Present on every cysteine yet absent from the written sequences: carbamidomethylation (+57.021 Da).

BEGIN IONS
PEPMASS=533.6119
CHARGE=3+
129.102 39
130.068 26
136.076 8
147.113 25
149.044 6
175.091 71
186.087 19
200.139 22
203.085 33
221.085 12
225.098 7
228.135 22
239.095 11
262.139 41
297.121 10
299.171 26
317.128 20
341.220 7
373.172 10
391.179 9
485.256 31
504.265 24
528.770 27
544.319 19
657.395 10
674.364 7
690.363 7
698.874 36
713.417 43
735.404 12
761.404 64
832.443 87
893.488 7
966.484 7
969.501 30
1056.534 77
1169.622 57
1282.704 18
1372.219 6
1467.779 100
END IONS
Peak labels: 147.113 is y1 +K; 262.139 is y2 +D; 391.179 is y3 +E; 504.265 is y4 +L; 761.404 is y7 +SGI; 832.443 is y8 +A; 969.501 is y9 +H; 485.256 is y9++; 1056.534 is y10 +S; 528.770 is y10++; 1169.622 is y11 +L; 1282.704 is y12 +L; 698.874 is y13++ +N; 1467.779 is y14 +A; 203.085 is b2 +MA; 317.128 is b3 +N; 129.102 is y1-H2O; 373.172 is y3-H2O; 690.363 is y13-NH3++; 175.091 is a2; 186.087 is internal-AN; 200.139 is internal-NL-CO; 225.098 is internal-SH; 228.135 is internal-NL; 299.171 is internal-ANL; 341.220 is internal-NLL
Candidates, best first:
- MANLLSHASGILEDK (almost certain, 99%)
Modified residues: none
Molecular formula: C68H115N19O23S
Calculated mass: 1597.8134 Da
Cleavages seen: 12 of 14
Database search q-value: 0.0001
Protein: Ribonuclease P protein subunit p25-like protein (LOC113504430, A0A7E5WPA4)
Protein's organism: Trichoplusia ni
Order not fixed by the main ion series: S9-I11

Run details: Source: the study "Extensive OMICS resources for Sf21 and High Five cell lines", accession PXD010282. The study's record names Spodoptera frugiperda and Trichoplusia ni. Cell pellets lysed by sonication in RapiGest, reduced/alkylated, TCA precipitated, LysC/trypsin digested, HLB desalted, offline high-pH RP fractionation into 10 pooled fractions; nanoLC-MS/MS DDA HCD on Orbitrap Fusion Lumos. Recorded for this sample: strain: High Five; material: cells; extract: tryptic peptides, high pH reversed-phase prefractionated; method: MaxQuant Andromeda peak list, HCD FTMS. Proteolysis: trypsin. Peaks come from MaxQuant's processed lists, in which most multiply charged fragments are given as 1+.